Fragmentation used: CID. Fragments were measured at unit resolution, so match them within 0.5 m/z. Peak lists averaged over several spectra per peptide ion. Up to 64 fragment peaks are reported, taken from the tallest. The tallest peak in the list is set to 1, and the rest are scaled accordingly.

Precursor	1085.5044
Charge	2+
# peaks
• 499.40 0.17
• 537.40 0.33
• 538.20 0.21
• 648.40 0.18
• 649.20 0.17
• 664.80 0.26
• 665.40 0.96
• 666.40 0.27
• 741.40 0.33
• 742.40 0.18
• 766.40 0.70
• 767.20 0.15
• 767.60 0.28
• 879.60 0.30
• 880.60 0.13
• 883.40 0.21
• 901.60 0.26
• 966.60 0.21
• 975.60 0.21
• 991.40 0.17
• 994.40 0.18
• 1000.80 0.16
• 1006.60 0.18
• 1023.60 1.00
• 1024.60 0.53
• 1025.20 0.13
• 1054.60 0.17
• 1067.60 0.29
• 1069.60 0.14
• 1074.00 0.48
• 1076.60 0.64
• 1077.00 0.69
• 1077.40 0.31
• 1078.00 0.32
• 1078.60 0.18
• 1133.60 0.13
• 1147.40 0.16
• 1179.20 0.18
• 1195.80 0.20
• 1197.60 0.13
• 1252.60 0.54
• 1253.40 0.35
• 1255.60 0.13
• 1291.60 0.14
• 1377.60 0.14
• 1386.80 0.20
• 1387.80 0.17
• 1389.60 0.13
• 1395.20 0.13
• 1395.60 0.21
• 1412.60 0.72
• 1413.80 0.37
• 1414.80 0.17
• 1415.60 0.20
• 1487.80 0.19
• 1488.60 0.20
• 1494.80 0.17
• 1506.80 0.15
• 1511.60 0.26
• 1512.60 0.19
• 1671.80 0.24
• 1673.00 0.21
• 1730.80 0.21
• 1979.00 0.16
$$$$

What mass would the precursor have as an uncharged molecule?
Neutral mass = 2 × (m/z − 1.00728) = 2168.994 Da.

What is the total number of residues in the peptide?
A total of 21 residues.

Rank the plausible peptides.
GITNLC[Carbamidomethyl]VC[Carbamidomethyl]GGDGSLTGANTFR
Match confidence: 99%

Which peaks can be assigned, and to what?
499.40 b_5, 537.40 y_4, 648.40 y_6-NH3, 665.40 y_6, 666.40 y_6 iso1, 741.40 b_7-NH3, 742.40 b_7-NH3 iso1, 766.40 y_7, 879.60 y_8, 880.60 y_8 iso1, 966.60 y_9, 975.60 b_9, 1000.80 y_19^2, 1006.60 y_10-NH3, 1023.60 y_10, 1024.60 y_10 iso1, 1076.60 precursor-H2O^2, 1147.40 b_11, 1252.60 y_13, 1253.40 y_13 iso1, 1291.60 b_13, 1395.60 y_14-NH3, 1412.60 y_14, 1487.80 b_15-H2O, 1494.80 y_15-NH3, 1511.60 y_15, 1512.60 y_15 iso1, 1671.80 y_16, 1673.00 y_16 iso1, 1730.80 b_18-NH3, 1979.00 b_20-NH3

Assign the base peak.
Assignment for m/z 1023.60: y_10, i.e. the last 10 residues (GSLTGANTFR), charge 1+.

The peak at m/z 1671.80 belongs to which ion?
At m/z 1671.80: y_16, corresponding to the last 16 residues (CVCGGDGSLTGANTFR), charge 1+.